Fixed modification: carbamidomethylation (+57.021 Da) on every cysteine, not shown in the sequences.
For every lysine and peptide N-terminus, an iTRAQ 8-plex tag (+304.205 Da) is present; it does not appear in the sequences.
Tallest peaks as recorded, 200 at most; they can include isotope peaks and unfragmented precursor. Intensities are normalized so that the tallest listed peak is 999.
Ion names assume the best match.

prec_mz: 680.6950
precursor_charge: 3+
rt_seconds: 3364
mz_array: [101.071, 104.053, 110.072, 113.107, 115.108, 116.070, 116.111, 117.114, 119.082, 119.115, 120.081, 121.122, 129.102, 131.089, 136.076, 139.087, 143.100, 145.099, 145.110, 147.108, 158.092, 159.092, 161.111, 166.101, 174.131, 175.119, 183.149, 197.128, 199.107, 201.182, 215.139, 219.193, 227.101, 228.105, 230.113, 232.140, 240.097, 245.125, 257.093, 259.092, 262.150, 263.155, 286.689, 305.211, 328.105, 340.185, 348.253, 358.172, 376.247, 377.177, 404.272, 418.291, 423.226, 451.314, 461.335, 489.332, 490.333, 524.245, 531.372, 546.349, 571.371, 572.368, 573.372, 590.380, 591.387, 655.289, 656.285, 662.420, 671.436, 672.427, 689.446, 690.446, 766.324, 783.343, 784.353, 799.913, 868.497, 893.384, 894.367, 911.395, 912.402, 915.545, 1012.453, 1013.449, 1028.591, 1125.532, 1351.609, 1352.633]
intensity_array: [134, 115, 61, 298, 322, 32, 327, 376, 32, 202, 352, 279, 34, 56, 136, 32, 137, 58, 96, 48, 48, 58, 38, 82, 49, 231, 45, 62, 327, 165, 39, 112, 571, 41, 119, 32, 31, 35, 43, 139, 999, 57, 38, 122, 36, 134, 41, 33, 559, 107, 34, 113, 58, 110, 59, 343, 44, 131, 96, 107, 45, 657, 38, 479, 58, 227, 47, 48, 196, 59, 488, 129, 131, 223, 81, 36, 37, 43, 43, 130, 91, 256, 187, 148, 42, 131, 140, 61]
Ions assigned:
- 175.119: y1
- 655.289: y5
- 783.343: y6
- 911.395: y7
- 1012.453: y8
- 1125.532: y9
- 1351.609: y11
- 376.247: b1
- 489.332: b2
- 590.380: b3
- 689.446: b4
- 915.545: b6
- 158.092: y1-NH3
- 766.324: y6-NH3
- 893.384: y7-H2O
- 894.367: y7-NH3
- 572.368: b3-H2O
- 671.436: b4-H2O
- 348.253: a1
- 461.335: a2
- 197.128: internal-VP
- 199.107: internal-PE-CO
- 215.139: internal-LT
- 227.101: internal-PE
- 230.113: internal-TQ
- 340.185: internal-PEL
- 358.172: internal-TQQ
- 101.071: immonium Q
- 104.053: immonium M
- 305.211: intact tag
- 113.107: reporter
- 115.108: reporter
- 116.111: reporter
- 117.114: reporter
- 119.115: reporter
- 121.122: reporter
- 228.105: internal-PE iso1
- 490.333: b2 iso1
- 573.372: b3-H2O iso1
- 591.387: b3 iso1
- 690.446: b4 iso1
- 784.353: y6 iso1
- 912.402: y7 iso1
- 1013.449: y8 iso1
Possible identities: {"ALTVPELTQQM(+15.99)FDAR": "very high"}
PTMs: oxidation on M11 | Formula: C82[13C]7H146N23[15N]O28S | Calculated monoisotopic mass: 2039.0664 Da | Error: -1.6 ppm | Matched intensity: 68% | Bonds covered: 10 of 14 | Observed mass: 2039.063 Da

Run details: Proteolytic enzyme: trypsin. MS used: Q Exactive.